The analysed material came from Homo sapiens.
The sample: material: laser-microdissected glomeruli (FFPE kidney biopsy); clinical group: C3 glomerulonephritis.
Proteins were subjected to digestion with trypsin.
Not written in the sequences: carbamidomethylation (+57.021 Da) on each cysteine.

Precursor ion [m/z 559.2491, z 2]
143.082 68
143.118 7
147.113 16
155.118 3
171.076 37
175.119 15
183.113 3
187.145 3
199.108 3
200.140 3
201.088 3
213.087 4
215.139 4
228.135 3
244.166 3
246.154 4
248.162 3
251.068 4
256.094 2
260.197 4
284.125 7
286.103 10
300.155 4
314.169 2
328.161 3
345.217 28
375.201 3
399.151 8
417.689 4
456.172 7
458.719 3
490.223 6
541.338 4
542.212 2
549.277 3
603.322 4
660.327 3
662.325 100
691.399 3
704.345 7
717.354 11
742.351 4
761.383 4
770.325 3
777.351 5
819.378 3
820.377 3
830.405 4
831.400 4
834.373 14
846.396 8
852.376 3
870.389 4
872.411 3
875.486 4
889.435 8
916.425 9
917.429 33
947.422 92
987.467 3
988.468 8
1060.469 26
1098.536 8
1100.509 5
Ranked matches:
1. EGPGDHNYTK (low, 40%)
2. EGGPDHNYTK (very low, 35%)
The order of two neighbouring residues is in doubt.
Identified fragments (best match): y1 147.113 | y2 248.162 | b3 284.125 | y7 2+ 417.689 | b5 456.172 | y5 662.325 | y6 777.351 | y7 834.373
Another precursor seems to contribute: KAPDAEELDK, 2+, precursor 558.28. Ions: b2 200.140 | y6 704.345 | y7 819.378 | y8 916.425 | y9 987.467